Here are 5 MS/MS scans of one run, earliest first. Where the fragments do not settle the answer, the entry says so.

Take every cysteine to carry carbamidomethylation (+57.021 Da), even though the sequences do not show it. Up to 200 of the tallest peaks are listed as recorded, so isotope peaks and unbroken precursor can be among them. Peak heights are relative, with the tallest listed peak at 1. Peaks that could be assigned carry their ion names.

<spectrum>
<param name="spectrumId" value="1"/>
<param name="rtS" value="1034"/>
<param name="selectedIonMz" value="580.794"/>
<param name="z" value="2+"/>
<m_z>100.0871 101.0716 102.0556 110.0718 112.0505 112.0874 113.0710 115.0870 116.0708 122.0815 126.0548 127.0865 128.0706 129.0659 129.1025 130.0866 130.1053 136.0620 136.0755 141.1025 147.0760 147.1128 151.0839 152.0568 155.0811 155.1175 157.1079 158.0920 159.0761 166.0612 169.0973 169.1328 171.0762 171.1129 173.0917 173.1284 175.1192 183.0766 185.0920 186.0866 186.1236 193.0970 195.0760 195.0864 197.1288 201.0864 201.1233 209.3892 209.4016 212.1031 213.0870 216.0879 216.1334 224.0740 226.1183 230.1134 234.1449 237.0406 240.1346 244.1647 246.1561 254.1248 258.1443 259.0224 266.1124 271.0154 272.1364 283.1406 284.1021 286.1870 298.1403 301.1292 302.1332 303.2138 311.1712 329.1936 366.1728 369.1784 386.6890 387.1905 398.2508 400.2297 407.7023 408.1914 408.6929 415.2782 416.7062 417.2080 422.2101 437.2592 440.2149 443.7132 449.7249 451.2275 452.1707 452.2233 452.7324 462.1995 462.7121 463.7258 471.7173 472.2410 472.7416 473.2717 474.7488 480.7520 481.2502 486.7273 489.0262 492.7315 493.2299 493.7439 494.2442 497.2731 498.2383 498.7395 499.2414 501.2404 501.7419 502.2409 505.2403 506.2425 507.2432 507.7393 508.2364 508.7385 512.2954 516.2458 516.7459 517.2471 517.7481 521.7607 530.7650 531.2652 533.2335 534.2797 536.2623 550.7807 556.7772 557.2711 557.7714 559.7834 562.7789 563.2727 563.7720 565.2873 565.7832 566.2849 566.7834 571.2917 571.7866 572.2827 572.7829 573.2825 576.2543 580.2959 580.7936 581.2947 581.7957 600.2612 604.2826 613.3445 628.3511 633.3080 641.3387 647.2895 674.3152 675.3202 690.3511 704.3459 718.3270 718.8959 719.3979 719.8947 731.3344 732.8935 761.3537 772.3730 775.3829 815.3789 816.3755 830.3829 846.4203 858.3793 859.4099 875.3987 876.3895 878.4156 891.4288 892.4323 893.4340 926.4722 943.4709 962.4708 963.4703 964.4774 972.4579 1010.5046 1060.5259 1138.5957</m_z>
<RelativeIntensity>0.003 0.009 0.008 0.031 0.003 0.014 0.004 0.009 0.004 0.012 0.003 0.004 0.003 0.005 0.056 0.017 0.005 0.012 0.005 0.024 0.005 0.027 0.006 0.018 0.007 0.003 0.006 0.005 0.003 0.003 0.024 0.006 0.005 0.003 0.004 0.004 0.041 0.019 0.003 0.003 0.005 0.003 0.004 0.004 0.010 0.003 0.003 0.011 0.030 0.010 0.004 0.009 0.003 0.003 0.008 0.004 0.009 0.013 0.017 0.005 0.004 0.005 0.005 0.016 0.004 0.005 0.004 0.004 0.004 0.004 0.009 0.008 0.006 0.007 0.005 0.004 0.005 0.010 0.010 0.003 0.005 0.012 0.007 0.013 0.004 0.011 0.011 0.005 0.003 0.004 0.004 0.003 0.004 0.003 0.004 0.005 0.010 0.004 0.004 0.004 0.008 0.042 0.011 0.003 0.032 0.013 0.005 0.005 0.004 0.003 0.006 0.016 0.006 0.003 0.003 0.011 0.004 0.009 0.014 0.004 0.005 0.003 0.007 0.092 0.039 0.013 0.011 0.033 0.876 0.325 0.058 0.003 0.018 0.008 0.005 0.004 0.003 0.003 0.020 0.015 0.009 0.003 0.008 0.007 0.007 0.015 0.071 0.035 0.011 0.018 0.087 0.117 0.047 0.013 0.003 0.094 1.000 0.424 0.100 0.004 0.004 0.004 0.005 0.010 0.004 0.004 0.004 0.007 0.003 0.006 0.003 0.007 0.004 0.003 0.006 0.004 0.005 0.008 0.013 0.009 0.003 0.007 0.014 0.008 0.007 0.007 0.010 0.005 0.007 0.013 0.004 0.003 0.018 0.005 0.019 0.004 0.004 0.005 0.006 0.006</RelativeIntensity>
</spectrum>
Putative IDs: unknown

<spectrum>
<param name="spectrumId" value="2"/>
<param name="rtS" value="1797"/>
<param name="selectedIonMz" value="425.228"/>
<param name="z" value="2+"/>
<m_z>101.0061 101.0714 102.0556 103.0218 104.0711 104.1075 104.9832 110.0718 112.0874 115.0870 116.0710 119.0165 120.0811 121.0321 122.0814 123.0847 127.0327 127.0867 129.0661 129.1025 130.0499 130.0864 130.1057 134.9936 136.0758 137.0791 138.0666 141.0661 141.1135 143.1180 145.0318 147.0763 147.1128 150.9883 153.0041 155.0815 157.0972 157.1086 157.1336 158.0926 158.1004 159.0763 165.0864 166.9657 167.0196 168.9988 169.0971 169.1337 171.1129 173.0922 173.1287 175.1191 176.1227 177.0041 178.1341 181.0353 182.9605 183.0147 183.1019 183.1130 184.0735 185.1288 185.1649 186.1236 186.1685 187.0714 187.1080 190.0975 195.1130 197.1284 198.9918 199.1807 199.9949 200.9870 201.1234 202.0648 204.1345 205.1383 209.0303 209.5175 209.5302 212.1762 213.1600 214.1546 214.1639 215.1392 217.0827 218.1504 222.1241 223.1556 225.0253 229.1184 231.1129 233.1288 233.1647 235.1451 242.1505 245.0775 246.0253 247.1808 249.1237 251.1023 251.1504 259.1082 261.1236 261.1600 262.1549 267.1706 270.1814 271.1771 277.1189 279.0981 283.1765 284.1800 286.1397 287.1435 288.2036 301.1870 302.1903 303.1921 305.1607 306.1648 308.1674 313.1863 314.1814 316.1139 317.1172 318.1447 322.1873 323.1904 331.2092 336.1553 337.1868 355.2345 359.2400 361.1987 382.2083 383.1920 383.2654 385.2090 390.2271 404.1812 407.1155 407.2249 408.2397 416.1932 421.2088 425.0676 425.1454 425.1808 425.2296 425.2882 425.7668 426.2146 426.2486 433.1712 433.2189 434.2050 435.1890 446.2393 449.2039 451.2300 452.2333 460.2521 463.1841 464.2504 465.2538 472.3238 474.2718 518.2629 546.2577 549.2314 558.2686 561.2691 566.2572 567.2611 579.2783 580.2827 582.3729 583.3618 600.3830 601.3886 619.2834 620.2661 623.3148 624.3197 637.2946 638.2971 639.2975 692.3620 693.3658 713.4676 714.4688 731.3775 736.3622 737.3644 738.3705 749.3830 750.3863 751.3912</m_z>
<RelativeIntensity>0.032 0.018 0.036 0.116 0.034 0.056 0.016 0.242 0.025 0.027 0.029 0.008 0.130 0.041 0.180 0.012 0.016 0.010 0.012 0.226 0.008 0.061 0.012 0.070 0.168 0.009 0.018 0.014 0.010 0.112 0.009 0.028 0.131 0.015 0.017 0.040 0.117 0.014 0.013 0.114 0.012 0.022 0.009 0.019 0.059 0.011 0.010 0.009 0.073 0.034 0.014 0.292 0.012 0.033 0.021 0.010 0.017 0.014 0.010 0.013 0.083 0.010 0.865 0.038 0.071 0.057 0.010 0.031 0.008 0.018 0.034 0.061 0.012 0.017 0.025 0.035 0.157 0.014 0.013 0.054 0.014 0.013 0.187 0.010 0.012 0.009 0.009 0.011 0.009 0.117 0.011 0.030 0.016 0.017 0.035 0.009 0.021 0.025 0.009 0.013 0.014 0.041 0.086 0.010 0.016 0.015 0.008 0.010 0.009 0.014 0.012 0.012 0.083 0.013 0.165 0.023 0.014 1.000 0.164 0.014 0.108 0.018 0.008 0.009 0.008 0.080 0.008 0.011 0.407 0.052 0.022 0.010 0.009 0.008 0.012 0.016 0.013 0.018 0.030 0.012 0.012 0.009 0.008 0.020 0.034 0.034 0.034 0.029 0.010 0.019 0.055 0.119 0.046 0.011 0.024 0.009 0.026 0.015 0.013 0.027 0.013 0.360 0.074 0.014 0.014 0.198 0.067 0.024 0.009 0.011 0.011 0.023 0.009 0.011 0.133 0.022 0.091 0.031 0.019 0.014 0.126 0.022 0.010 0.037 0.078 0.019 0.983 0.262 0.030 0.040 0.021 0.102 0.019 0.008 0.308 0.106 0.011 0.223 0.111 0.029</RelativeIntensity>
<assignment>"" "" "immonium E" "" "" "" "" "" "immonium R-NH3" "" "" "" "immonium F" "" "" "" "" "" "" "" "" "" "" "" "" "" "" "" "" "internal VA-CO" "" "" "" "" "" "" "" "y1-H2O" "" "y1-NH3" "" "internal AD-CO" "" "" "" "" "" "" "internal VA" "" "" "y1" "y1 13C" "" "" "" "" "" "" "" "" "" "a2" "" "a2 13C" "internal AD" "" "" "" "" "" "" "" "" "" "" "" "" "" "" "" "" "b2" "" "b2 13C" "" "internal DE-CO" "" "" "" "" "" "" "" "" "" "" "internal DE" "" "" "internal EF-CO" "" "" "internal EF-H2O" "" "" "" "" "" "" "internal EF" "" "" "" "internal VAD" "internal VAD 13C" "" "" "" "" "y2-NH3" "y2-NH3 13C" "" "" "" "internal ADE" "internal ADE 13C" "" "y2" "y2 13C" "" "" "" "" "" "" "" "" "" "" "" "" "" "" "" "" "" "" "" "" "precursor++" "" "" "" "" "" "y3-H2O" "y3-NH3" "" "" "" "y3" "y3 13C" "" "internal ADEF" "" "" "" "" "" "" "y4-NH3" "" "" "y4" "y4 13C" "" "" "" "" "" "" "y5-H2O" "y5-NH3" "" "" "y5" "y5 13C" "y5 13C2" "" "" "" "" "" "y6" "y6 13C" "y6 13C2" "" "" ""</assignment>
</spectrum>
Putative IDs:
* IVADEFR: high, 98%

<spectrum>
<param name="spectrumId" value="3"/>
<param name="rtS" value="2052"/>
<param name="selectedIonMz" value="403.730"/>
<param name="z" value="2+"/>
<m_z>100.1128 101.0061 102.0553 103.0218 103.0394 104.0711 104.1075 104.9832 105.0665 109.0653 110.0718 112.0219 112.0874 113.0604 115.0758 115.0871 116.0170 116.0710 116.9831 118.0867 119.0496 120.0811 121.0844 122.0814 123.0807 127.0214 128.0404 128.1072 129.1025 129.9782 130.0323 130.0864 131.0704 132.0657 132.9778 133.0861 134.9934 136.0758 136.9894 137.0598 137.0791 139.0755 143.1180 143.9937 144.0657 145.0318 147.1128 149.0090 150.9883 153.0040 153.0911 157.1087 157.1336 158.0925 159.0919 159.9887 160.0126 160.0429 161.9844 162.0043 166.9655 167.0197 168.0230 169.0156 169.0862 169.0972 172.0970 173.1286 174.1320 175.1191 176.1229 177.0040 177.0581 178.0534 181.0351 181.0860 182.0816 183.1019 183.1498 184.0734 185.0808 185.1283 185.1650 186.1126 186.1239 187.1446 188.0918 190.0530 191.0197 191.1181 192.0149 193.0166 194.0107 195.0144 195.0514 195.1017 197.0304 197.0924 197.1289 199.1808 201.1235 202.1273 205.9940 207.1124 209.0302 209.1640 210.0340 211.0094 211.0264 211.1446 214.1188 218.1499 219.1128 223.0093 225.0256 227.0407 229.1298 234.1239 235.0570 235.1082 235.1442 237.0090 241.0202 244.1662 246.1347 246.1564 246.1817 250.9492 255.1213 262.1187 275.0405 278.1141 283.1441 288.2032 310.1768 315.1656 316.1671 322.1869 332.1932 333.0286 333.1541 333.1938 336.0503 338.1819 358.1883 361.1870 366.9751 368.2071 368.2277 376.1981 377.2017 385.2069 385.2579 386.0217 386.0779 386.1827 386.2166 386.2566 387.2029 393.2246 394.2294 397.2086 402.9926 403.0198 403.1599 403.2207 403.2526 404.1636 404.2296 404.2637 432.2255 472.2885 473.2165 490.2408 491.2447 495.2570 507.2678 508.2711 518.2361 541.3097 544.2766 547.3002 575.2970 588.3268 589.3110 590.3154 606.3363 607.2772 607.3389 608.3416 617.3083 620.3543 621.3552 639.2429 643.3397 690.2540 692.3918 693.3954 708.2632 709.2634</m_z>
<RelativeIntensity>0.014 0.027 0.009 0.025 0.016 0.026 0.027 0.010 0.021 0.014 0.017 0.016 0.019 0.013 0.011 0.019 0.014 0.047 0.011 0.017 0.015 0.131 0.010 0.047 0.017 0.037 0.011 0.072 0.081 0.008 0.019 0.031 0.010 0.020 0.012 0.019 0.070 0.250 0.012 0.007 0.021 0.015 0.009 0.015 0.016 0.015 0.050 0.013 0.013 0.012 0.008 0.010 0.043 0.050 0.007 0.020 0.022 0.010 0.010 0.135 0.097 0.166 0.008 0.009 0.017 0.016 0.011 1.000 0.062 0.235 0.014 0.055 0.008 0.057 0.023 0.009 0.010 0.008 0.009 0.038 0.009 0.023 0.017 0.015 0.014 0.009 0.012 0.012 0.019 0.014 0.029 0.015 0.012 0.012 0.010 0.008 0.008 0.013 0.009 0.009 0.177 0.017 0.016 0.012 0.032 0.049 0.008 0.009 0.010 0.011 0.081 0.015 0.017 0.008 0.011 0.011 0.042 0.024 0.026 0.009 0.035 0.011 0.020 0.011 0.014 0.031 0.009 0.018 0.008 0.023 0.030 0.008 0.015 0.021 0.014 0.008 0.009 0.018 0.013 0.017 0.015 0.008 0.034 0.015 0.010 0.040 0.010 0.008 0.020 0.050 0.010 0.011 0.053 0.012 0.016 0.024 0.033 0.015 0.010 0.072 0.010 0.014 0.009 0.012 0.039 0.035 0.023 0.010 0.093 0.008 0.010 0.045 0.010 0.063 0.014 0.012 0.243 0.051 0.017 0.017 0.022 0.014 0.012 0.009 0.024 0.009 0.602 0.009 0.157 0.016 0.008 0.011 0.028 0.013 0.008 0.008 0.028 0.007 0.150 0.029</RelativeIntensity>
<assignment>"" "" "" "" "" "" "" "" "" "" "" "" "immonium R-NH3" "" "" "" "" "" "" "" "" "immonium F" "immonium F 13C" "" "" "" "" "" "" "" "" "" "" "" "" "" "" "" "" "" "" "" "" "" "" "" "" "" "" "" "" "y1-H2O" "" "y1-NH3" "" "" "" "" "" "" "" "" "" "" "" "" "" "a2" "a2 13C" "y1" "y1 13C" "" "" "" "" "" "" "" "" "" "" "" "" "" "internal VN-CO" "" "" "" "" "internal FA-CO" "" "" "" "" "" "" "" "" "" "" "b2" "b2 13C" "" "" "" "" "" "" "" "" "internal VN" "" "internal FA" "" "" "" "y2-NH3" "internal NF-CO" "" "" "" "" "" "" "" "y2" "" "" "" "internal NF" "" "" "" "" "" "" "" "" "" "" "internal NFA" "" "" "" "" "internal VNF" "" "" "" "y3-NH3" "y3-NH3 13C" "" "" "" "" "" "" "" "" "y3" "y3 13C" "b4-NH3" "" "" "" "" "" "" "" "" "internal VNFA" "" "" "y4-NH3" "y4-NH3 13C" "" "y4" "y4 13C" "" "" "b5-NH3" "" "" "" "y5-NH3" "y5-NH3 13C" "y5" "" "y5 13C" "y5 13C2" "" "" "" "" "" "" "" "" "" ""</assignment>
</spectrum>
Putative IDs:
* SIVNFAR: fairly high, 90%

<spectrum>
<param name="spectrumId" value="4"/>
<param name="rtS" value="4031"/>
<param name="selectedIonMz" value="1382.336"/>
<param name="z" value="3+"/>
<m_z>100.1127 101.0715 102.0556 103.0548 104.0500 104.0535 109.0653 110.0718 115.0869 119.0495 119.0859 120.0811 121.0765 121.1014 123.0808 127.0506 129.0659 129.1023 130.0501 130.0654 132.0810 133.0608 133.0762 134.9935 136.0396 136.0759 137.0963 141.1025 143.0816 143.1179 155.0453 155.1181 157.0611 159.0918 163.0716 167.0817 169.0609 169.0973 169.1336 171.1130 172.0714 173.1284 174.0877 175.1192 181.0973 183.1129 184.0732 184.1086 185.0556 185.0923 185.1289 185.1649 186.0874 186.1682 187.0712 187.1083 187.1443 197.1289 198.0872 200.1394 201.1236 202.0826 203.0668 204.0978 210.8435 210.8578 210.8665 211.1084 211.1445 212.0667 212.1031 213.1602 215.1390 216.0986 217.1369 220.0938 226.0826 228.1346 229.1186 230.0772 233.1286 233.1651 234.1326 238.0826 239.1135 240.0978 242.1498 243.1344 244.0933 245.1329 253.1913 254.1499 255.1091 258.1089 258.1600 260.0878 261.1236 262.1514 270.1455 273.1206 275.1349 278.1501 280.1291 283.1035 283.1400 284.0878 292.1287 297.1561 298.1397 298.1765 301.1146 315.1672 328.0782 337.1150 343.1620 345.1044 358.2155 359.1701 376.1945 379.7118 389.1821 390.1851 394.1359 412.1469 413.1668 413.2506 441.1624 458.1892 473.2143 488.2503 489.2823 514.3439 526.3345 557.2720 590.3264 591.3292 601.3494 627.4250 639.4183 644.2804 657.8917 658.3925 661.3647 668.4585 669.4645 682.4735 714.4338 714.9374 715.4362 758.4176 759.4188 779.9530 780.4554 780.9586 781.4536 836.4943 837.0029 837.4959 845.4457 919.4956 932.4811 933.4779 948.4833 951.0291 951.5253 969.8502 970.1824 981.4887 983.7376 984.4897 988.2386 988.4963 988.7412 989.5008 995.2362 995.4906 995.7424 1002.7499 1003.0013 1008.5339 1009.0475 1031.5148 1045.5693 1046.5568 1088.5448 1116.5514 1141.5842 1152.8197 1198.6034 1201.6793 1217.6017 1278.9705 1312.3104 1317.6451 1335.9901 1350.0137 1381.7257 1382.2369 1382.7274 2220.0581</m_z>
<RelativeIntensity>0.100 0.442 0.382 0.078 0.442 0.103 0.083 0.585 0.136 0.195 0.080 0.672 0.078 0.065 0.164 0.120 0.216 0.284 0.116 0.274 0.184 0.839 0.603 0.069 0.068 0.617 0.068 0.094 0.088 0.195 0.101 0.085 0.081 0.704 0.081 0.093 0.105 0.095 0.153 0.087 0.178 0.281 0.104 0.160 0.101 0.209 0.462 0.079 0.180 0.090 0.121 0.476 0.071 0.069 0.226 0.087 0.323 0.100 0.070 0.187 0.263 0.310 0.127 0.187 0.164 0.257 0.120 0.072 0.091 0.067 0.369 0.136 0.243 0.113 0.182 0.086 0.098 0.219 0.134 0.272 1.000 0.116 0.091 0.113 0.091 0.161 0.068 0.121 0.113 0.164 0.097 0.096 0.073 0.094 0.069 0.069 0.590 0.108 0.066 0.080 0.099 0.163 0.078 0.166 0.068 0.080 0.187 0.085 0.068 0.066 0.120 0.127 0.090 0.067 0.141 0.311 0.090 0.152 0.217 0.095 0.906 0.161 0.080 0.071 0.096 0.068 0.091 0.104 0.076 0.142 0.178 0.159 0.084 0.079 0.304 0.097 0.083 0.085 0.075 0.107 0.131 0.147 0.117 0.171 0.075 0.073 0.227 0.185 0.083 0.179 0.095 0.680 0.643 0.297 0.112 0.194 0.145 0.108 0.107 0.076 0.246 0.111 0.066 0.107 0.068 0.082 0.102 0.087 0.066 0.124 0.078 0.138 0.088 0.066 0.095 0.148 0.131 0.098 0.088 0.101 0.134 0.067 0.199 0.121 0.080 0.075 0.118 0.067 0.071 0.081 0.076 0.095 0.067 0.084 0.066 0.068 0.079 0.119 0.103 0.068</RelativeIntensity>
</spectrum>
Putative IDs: unassigned

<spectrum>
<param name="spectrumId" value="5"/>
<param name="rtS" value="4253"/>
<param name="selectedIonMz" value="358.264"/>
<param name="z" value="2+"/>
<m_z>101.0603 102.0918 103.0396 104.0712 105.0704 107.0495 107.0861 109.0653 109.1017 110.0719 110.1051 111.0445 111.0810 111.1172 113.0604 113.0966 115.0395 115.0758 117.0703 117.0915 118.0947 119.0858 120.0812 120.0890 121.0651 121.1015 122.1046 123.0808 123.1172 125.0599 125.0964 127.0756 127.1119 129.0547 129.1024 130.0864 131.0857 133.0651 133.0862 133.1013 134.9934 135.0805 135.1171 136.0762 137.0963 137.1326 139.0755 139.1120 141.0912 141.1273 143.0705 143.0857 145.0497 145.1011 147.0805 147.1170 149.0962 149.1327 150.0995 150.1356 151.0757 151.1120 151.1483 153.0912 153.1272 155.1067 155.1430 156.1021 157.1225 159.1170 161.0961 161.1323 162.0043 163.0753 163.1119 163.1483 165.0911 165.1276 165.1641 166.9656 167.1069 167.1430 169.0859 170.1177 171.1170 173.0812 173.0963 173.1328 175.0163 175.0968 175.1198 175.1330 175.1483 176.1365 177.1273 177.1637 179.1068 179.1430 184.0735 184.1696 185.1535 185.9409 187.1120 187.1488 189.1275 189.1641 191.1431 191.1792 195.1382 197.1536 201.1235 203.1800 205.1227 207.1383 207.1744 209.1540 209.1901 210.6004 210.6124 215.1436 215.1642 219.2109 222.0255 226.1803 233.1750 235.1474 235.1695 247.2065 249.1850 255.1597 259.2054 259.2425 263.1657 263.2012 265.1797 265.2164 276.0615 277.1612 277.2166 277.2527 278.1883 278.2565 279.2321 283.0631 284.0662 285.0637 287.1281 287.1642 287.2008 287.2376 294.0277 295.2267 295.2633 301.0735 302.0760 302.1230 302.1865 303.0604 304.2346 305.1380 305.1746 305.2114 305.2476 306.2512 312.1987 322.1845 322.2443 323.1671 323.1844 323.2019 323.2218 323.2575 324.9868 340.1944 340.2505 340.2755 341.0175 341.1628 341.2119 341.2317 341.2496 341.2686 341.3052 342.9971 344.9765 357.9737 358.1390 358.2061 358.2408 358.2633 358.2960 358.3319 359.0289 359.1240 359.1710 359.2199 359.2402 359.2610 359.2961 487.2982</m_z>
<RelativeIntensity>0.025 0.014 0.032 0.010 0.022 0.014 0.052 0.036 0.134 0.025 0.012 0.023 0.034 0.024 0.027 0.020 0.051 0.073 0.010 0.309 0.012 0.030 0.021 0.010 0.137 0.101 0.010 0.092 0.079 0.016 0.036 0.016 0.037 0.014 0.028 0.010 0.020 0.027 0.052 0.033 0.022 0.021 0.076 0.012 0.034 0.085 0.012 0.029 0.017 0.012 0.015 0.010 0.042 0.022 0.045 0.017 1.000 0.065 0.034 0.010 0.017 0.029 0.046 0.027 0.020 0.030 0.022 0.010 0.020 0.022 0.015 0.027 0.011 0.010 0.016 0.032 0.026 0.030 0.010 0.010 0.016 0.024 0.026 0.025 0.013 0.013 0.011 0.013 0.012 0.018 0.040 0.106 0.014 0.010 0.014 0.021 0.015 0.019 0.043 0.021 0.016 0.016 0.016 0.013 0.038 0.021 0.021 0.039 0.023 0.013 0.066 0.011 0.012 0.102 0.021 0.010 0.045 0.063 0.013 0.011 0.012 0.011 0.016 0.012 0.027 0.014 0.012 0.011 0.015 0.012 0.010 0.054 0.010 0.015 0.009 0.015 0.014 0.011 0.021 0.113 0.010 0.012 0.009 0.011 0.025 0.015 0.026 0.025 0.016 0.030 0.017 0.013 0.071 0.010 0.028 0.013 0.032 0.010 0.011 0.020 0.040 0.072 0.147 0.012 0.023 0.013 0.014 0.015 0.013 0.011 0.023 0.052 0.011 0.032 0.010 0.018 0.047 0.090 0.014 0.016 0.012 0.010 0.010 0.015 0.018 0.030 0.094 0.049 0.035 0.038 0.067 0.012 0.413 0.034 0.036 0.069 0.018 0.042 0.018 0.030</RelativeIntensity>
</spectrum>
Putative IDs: not identified

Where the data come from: Taxon: Macrostomum lignano. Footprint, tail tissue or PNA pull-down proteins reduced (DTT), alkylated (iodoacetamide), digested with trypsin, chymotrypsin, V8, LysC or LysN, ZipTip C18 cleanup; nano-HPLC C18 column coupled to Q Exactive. Recorded for this sample: strain: DV1. For digestion, trypsin was used. Instrument: Q Exactive, HCD.